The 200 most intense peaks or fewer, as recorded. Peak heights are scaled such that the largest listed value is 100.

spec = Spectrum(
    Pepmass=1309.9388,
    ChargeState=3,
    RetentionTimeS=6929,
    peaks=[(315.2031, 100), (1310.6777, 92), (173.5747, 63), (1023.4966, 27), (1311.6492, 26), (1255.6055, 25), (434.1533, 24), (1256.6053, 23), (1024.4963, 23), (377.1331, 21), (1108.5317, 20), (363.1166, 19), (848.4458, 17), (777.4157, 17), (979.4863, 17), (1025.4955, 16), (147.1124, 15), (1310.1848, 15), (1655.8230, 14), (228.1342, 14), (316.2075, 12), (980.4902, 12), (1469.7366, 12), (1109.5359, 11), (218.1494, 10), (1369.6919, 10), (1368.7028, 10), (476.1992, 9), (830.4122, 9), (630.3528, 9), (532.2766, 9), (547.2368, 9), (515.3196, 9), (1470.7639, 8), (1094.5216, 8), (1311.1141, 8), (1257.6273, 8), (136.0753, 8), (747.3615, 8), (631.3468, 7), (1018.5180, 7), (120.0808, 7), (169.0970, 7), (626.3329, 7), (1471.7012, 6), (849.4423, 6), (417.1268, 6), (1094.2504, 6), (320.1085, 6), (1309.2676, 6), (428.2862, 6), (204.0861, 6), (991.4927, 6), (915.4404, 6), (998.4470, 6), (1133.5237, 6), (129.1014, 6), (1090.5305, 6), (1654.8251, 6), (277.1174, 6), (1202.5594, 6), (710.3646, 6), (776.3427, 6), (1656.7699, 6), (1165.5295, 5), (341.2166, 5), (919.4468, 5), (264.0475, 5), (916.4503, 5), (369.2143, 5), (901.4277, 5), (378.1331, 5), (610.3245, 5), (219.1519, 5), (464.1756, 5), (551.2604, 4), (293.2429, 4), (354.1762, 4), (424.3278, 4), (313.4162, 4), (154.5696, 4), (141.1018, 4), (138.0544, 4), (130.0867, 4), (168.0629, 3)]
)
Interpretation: INC[Methylthio]VAPGTIYSQTAVDNYGEMGQTLFEMAFDSIPAK, probability 0.99
Molecular formula: C172H263N41O56S4; Calculated monoisotopic mass: 3926.7875 Da; Precursor mass error: +1.8 ppm; Explained intensity: 52%; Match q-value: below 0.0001; Organism: Mus musculus; Measured neutral mass: 3926.795 Da
Annotated peaks: 315.2031 is y3+, 1255.6055 is y11+, 434.1533 is internal NC[Methylthio]VA, 1256.6053 is y11+ isotope, 377.1331 is b3+, 1108.5317 is y10+, 363.1166 is internal NC[Methylthio]V, 848.4458 is y8+, 777.4157 is y7+, 979.4863 is y9+, 147.1124 is y1+, 228.1342 is b2+, 316.2075 is y3+ isotope, 980.4902 is y9+ isotope, 1469.7366 is y13+, 1109.5359 is y10+ isotope, 218.1494 is y2+, 1368.7028 is y12+, 476.1992 is b4+, 630.3528 is y6+, 532.2766 is internal PGTIY, 547.2368 is b5+, 515.3196 is y5+, 136.0753 is Imm-Y, 120.0808 is Imm-F, 169.0970 is internal AP, 849.4423 is y8+ isotope, 320.1085 is internal C[Methylthio]VA, 428.2862 is y4+, 915.4404 is b9+, 129.1014 is y1-H2O+, 1090.5305 is y10-H2O+, 1654.8251 is y15+, 277.1174 is internal FE, 1165.5295 is b11+, 264.0475 is internal NC[Methylthio], 916.4503 is b9+ isotope, 369.2143 is internal PGTI, 378.1331 is b3+ isotope, 464.1756 is internal NYGE, 141.1018 is internal AP-CO, 130.0867 is y1-NH3+

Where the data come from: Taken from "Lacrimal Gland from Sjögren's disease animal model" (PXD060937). Taxonomy: Mus musculus. Experimental condition: material: lacrimal gland; strain: NOR/LtJ (NOD-derived); health: Sjögren's disease model (dry eye); time: 38 weeks of age; extract: urea lysate, S-Trap tryptic digest. Peptides were produced with trypsin as the protease. Data were collected with HCD fragmentation on Orbitrap Fusion ETD.